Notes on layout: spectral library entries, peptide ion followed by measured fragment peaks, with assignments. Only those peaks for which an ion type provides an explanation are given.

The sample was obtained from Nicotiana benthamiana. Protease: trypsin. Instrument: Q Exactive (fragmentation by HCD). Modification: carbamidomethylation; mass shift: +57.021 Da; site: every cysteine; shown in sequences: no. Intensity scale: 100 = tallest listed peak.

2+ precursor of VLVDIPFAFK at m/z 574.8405
185.165 = 100 (a2)
201.123 = 7 (internal DI-CO)
213.159 = 63 (b2)
217.133 = 5 (internal PF-CO)
219.113 = 3 (internal FA)
229.118 = 4 (internal DI)
245.128 = 9 (internal PF)
294.181 = 10 (y2)
305.170 = 3 (y5++)
316.167 = 18 (internal PFA)
328.186 = 11 (internal LVD)
365.217 = 11 (y3)
427.253 = 5 (b4)
463.232 = 6 (internal PFAF)
609.338 = 85 (y5)
722.425 = 28 (y6)
837.450 = 42 (y7)
936.517 = 72 (y8)
1049.604 = 10 (y9)
Conf.: 0.99

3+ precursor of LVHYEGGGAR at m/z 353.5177
152.093 = 5 (y3++)
158.094 = 18 (y1-NH3)
175.119 = 41 (y1)
180.603 = 10 (y4++)
185.165 = 11 (a2)
209.140 = 20 (internal VH-CO)
237.135 = 58 (internal VH)
246.156 = 17 (y2)
273.135 = 15 (internal HY-CO)
286.149 = 5 (y3-NH3)
301.129 = 13 (internal HY)
303.177 = 26 (y3)
332.208 = 9 (b3-H2O)
343.173 = 6 (y4-NH3)
350.220 = 33 (b3)
360.199 = 30 (y4)
400.195 = 23 (y5-NH3)
414.690 = 9 (y8-H2O++)
417.221 = 65 (y5)
423.696 = 39 (y8++)
464.230 = 8 (y9-H2O++)
473.231 = 8 (y9++)
528.254 = 16 (y6-H2O)
529.245 = 8 (internal VHYE)
546.264 = 42 (y6)
691.312 = 10 (y7-H2O)
709.328 = 100 (y7)
Conf.: 0.99